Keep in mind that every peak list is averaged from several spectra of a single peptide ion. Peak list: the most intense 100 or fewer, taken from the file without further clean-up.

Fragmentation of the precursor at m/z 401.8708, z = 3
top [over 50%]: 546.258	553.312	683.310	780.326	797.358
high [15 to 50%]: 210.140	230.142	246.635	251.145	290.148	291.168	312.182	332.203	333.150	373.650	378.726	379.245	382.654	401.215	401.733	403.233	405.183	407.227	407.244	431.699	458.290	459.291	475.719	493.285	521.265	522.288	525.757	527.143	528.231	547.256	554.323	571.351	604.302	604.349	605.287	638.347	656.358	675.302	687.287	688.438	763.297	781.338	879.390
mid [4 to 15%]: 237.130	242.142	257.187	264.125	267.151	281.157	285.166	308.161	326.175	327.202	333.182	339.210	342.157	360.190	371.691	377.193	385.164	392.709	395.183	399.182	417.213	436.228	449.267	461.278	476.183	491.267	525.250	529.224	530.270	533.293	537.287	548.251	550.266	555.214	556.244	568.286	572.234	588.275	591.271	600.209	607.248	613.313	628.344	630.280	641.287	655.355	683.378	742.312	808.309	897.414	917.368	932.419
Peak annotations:
237.130	b2
285.166	y2-H2O
290.148	b3-H2O
308.161	b3
333.150	y5-H2O^2+
342.157	y5^2+
399.182	y6^2+
407.244	b4
417.213	y3
475.719	y8-NH3^2+
493.285	a5
521.265	b5
525.250	y9-NH3^2+
525.757	y9-NH3^2+ iso1
528.231	y4-H2O
529.224	y4-NH3
546.258	y4
547.256	y4 iso1
548.251	y4 iso2
641.287	b6-NH3
683.310	y5
780.326	y6-NH3
781.338	y6-NH3 iso1
797.358	y6
879.390	y7-NH3
Top hit: HVAVNHENQR - 0.99
Calculated mass: 1202.5905 Da; Explained intensity: 36%; Cleavages seen: 6 of 9

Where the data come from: Organism: Zea mays. The spectra were recorded with CID fragmentation.